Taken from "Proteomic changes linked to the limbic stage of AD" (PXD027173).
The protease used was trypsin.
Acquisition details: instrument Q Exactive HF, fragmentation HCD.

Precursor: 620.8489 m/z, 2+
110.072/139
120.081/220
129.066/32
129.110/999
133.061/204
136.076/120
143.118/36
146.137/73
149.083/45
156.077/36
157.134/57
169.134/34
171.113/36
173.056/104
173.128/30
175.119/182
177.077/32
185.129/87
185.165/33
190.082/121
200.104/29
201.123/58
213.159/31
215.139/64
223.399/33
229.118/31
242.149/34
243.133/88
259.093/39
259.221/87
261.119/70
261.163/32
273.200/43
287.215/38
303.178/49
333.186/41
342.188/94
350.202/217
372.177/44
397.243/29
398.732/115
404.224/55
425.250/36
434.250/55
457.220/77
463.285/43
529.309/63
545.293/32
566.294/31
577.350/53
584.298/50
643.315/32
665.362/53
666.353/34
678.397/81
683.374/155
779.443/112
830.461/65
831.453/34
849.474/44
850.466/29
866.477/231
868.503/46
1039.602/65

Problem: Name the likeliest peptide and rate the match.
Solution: QASPSIVIALAGN
Est. probability: 99%

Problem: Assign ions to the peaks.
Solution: y1 +N (133.061), y2 +G (190.082), y3 +A (261.119), b2 +QA (200.104), b6 (584.298), b7 +V (683.374), y2-NH3 (173.056), b6-H2O (566.294), b7-H2O (665.362), b7-NH3 (666.353), b9-H2O (849.474), b9-NH3 (850.466)

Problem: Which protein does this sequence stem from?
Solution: Ras-related protein Rab-5B (RAB5B, P61020), residues 121 to 133.

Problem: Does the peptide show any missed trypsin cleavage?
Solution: No, none.

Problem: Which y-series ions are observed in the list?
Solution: y1, y2 and y3.

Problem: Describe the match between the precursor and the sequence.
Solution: Theory gives m/z 620.8484; the error is then +0.8 ppm.